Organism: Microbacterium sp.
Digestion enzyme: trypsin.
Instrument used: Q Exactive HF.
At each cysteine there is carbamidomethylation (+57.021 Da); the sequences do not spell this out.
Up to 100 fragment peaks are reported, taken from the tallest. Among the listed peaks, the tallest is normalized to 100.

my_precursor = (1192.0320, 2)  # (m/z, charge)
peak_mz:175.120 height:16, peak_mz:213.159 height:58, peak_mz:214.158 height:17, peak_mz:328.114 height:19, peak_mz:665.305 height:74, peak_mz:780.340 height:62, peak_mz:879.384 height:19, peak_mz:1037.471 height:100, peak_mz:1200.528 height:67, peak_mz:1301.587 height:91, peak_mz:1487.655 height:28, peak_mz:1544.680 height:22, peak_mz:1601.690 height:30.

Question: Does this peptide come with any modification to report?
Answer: No reportable modification.

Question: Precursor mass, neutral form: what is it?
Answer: Applying (m/z − 1.00728) × 2 yields 2382.049 Da.

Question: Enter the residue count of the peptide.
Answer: Residues: 23.

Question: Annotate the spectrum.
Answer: [(175.120, "y1 +R"), (665.305, "y6"), (780.340, "y7 +D"), (879.384, "y8 +V"), (1037.471, "y10 +GT"), (1200.528, "y11 +Y"), (1301.587, "y12 +T"), (1487.655, "y13 +W"), (1544.680, "y14 +G"), (1601.690, "y15 +G"), (213.159, "b2 +IV"), (328.114, "PDD internal")]

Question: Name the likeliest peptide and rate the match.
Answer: IVAPDDGNGGWTYGTVDGTCTAR (firm, 99%)

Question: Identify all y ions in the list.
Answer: y1, y6, y7, y8, y10, y11, y12, y13, y14 and y15.

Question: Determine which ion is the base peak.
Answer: m/z 1037.471 represents y10, namely the last 10 residues (GTVDGTCTAR), charge 1+.

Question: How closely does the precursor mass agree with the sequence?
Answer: We calculate m/z 1192.0346, so the error is -2.2 ppm.

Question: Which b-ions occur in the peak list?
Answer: b2.